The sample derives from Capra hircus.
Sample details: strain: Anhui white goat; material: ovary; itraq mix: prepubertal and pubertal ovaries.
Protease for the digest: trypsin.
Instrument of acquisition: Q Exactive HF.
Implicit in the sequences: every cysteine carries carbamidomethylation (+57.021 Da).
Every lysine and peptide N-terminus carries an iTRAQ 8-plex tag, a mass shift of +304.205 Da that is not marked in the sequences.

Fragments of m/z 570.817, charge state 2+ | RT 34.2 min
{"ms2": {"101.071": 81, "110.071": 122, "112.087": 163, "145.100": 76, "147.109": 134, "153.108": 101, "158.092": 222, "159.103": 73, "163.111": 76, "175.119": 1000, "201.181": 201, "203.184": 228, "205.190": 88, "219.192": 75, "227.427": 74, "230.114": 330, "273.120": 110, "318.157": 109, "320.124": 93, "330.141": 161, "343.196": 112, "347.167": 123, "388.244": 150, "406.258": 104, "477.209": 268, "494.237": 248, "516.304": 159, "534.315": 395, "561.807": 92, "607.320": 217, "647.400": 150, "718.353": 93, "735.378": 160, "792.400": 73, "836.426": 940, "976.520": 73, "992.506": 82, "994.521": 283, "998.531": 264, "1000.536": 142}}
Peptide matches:
1. TQIFGDR	98%
Formula: C43[13C]7H81N14[15N]O15
Explained intensity: 50%
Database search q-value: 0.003
From protein: Protein argonaute-2 (AGO2, A0A452E3F5)
Position in protein: 85-91
Protein's organism: Capra hircus
Precursor neutral mass: 1139.619 Da
Matched peaks: {"101.071": "Imm-Q", "112.087": "Imm-R-NH3", "158.092": "y(1)-NH3+", "175.119": "y(1)+", "273.120": "y(2)-NH3+", "320.124": "int(FGD)", "330.141": "y(3)-NH3+", "347.167": "y(3)+", "406.258": "b(1)+", "477.209": "y(4)-NH3+", "494.237": "y(4)+", "516.304": "b(2)-H2O+", "534.315": "b(2)+", "561.807": "parent-H2O++", "607.320": "y(5)+", "647.400": "b(3)+", "718.353": "y(6)-NH3+", "735.378": "y(6)+"}